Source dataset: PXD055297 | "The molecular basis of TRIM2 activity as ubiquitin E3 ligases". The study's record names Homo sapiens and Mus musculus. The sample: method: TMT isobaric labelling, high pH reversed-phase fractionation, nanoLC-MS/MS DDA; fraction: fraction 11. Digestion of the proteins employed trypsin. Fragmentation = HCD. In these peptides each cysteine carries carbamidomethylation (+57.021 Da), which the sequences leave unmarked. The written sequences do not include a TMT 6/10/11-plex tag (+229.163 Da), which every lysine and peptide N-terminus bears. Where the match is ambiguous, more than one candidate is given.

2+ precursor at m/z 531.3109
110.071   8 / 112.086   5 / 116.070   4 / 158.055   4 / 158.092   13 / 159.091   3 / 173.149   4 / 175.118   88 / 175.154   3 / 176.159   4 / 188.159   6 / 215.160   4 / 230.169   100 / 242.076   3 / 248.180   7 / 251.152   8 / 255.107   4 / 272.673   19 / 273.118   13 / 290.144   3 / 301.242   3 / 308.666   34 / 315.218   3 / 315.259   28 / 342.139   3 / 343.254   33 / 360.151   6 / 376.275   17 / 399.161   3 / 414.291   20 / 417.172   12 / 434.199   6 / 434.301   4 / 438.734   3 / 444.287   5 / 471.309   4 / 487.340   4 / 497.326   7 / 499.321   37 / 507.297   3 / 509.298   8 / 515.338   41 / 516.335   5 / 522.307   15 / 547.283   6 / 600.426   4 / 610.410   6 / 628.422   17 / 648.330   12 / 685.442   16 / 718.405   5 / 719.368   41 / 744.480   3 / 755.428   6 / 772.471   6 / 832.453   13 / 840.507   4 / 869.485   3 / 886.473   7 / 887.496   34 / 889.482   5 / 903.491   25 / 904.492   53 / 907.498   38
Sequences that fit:
1. IATIGSDR [75%]
2. LATIGSDR [20%]
Leucine and isoleucine cannot be told apart here.
Observed mass: 1060.607 Da
Peak labels, taking the likeliest candidate: 112.086 (Imm-R-NH3); 158.092 (y1-NH3); 175.118 (y1); 230.169 (cleaved tag); 273.118 (y2-NH3); 290.144 (y2); 315.259 (a1); 343.254 (b1); 360.151 (y3-NH3); 414.291 (b2); 417.172 (y4-NH3); 434.199 (y4); 487.340 (a3); 497.326 (b3-H2O); 515.338 (b3); 522.307 (precursor-H2O 2+); 547.283 (y5); 600.426 (a4); 610.410 (b4-H2O); 628.422 (b4); 648.330 (y6); 685.442 (b5); 719.368 (y7); 744.480 (a6); 772.471 (b6); 869.485 (b7-H2O); 887.496 (b7)